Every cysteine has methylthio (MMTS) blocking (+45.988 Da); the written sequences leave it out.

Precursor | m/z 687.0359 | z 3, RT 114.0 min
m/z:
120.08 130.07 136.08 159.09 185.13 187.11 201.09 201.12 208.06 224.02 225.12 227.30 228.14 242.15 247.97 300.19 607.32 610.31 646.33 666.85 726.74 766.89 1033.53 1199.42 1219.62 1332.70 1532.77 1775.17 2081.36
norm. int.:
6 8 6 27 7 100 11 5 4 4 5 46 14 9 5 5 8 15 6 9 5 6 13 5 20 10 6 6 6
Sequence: LQVEHPVTEWIAEINLPA
Est. probability: 90%
Stretches of unproven order: L1-Q2, V3-H5, P6-E9, A12-E13, I14-N15, P17-A18
Annotated peaks: 159.09: immonium W, 185.13: int. IA, 187.11: y2, 201.09: int. AE, 201.12: int. VT, 225.12: b2-NH3, 228.14: int. QV, 242.15: b2, 300.19: y3, 607.32: b5, 610.31: b10++, 666.85: b11++, 766.89: b13++, 1033.53: b9, 1219.62: b10, 1332.70: b11, 1532.77: b13

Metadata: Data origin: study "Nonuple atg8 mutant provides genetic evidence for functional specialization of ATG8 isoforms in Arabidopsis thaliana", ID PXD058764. Organism(s): Arabidopsis thaliana. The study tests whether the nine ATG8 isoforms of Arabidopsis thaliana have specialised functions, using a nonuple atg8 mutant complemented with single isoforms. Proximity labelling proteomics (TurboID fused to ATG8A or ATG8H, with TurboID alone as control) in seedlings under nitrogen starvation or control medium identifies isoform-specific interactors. Conditions of this sample: strain: Col-0; material: seedlings, 7-day-old; extract: streptavidin pull-down of biotinylated proteins, on-bead trypsin digest. The protease used was trypsin. Fragmentation was carried out by HCD, with Orbitrap Exploris 480 as the instrument.